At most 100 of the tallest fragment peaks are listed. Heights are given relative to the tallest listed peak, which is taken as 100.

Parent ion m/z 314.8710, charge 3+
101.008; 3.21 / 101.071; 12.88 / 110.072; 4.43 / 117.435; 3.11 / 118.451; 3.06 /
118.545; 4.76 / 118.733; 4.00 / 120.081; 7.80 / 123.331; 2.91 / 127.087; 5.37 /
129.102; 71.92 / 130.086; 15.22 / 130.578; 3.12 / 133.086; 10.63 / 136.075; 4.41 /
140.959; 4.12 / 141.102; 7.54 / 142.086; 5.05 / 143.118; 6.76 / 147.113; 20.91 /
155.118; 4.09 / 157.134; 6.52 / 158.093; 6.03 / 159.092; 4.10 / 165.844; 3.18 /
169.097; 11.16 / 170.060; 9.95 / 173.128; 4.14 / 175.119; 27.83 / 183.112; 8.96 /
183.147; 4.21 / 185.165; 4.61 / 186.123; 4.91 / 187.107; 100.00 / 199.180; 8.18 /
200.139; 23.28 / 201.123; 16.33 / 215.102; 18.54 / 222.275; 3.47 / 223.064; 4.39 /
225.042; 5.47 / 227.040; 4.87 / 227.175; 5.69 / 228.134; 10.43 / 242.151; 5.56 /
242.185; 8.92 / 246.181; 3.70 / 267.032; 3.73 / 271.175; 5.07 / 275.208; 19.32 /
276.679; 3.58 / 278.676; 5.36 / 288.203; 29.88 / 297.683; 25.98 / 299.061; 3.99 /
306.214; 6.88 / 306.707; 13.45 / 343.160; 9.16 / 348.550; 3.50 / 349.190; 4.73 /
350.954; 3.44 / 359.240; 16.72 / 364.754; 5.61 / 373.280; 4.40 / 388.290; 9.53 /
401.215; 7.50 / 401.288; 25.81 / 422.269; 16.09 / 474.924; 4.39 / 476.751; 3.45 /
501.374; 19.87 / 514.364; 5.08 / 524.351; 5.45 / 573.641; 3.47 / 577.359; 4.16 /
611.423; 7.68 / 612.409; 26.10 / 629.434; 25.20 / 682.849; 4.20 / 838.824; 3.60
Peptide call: VDVQLLKK
Assignment confidence: secure, 99%
Alternatives: none close
Modified residues: none; Formula: C43H79N11O12; Mass error: +0.2 ppm; Share of listed intensity explained: 45%; Protein: Bms1-type G domain-containing protein (AXG93_1502s1430, A0A176WEM2); Protein positions: 95-102
Peak identities: 147.113 = y(1), 275.208 = y(2), 388.290 = y(3), 501.374 = y(4), 629.434 = y(5), 364.754 = y(6)++, 422.269 = y(7)++, 215.102 = b(2), 129.102 = y(1)-H2O, 130.086 = y(1)-NH3, 612.409 = y(5)-NH3, 306.707 = y(5)-NH3++, 187.107 = a(2), 343.160 = int(DVQ), 101.071 = Q immonium

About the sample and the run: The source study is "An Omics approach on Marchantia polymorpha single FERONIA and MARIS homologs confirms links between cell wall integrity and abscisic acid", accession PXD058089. The sample was prepared from Marchantia polymorpha. The protease used was trypsin. Instrument: Q Exactive Plus (fragmentation by HCD).